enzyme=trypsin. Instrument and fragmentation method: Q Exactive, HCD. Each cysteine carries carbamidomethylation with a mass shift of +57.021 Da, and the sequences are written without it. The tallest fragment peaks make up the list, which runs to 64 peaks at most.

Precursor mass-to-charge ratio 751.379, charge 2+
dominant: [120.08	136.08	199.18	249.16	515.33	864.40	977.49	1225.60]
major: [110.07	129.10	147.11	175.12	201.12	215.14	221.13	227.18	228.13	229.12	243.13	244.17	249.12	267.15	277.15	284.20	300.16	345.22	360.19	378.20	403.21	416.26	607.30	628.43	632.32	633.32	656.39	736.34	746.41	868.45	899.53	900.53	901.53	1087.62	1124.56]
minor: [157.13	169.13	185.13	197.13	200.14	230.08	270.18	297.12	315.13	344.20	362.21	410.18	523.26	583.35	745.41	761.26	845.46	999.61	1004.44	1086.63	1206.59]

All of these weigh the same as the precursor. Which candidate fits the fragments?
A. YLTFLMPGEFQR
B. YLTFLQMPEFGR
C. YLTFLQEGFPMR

Choice C (YLTFLQEGFPMR). A count of matched b and y ions gives 7 for A, 8 for B and 10 for C.

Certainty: 0.99
Fragment annotation: 175.12 (y1) | 403.21 (y3) | 607.30 (y5) | 736.34 (y6) | 864.40 (y7) | 977.49 (y8) | 1124.56 (y9) | 1225.60 (y10) | 277.15 (b2) | 378.20 (b3) | 360.19 (b3-H2O) | 249.16 (a2) | 197.13 (int(LT-H2O)) | 215.14 (int(LT)) | 221.13 (int(TF-CO)) | 249.12 (int(TF)) | 297.12 (int(QEG-H2O)) | 315.13 (int(QEG)) | 344.20 (int(LTF-H2O)) | 362.21 (int(LTF)) | 120.08 (F immonium) | 136.08 (Y immonium)